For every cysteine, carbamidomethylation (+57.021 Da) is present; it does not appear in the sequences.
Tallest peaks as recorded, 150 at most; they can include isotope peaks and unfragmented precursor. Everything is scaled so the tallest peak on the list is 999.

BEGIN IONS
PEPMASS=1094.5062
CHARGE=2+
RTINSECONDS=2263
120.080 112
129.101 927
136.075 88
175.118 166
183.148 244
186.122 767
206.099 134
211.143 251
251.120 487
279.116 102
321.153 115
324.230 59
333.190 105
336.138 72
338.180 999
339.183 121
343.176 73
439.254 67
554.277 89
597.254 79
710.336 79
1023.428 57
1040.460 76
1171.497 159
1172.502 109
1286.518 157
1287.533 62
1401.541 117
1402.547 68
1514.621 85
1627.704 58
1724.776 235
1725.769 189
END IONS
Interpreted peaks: 175.118 is y1 +R | 338.180 is y2 +Y | 597.254 is y5 +SGD | 710.336 is y6 +L | 1040.460 is y9 +NSE | 1171.497 is y10 +M | 1286.518 is y11 +D | 1401.541 is y12 +D | 1514.621 is y13 +L | 1627.704 is y14 +L | 1724.776 is y15 +P | 279.116 is b2 +MF | 336.138 is b3 +G | 321.153 is y2-NH3 | 1023.428 is y9-NH3 | 251.120 is a2 | 183.148 is internal-PL-CO | 186.122 is internal-GK | 211.143 is internal-PL | 333.190 is internal-FGK | 439.254 is internal-PLLD | 554.277 is internal-PLLDD | 120.080 is immonium F | 136.075 is immonium Y | 339.183 is y2 13C | 1172.502 is y10 13C | 1402.547 is y12 13C | 1725.769 is y15 13C
Top candidate: MFGKPLLDDMNSELSGDYR, probability 99%
Modifications: none
Calculated monoisotopic mass: 2186.9976 Da
Error: +0.1 ppm
Matched intensity: 81%
Bonds covered: 13 of 18
Residues whose order the peaks leave open: M1-F2, N11-E13, S15-D17

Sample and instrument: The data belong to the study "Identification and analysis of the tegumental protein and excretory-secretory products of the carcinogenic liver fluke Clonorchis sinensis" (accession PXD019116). The study covers Rattus norvegicus and Clonorchis sinensis. Proteome characterisation of adult Clonorchis sinensis liver flukes, a carcinogenic parasite, to find excretory-secretory products, tegument proteins and outer surface proteins. Three fractions were each analysed once: 6-h culture supernatant, sequentially extracted tegument, and surface-biotinylated proteins purified by streptavidin. Recorded for this sample: time: adult stage. Protease: trypsin. Instrument | LTQ Orbitrap Elite.